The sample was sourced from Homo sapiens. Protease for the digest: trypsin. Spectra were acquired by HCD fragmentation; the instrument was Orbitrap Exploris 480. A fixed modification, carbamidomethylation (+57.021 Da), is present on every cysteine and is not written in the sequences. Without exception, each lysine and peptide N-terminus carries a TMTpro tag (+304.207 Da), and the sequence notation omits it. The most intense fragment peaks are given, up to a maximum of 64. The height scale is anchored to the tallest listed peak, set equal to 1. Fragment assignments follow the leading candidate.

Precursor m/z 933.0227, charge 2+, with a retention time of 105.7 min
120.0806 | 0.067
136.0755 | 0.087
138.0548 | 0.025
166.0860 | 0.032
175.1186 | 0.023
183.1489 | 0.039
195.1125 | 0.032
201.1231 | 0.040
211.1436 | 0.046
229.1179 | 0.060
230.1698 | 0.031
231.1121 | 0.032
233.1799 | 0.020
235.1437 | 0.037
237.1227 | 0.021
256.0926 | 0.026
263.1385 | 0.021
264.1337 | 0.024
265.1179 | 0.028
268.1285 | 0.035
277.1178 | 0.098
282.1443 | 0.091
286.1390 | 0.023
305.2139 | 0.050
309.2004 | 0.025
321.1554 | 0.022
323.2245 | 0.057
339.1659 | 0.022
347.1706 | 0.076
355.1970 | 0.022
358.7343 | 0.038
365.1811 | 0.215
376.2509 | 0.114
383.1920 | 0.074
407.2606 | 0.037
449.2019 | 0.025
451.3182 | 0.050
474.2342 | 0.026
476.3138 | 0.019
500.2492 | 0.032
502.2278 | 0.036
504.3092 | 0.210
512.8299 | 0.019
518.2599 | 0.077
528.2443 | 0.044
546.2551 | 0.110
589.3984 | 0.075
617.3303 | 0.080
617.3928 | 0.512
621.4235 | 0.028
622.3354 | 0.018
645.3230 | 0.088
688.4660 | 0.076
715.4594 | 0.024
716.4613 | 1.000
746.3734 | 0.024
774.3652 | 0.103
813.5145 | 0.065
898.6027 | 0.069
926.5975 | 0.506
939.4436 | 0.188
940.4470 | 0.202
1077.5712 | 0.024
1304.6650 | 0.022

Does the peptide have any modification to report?
No modification to report.

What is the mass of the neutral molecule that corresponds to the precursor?
A neutral mass of 1864.031 Da follows from (m/z − 1.00728) × 2.

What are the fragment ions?
166.0860: y1, 939.4436: y8, 376.2509: b1, 504.3092: b2, 617.3928: b3, 716.4613: b4, 813.5145: b5, 926.5975: b6, 277.1178: y2-H2O, 476.3138: a2, 589.3984: a3, 688.4660: a4, 898.6027: a6, 183.1489: internal PL-CO, 195.1125: internal PP, 201.1231: internal VE-CO, 211.1436: internal PL, 229.1179: internal VE, 235.1437: internal YV-CO, 237.1227: internal TY-CO, 263.1385: internal YV, 264.1337: internal PPS-H2O, 265.1179: internal TY, 268.1285: internal PST-H2O, 282.1443: internal PPS, 286.1390: internal PST, 383.1920: internal PPST, 449.2019: internal PSTY, 546.2551: internal PPSTY, 645.3230: internal PPSTYV, 120.0806: Imm-F, 136.0755: Imm-Y, 305.2139: cleaved tag, 940.4470: y8 M+1

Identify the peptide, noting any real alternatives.
#1 AQLVPLPPSTYVEF - very high

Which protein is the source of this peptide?
Alpha-2-HS-glycoprotein (AHSG, P02765), residues 188 to 201.

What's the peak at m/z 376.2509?
You are looking at b1 at m/z 376.2509, which corresponds to the first residue (A), charge 1+.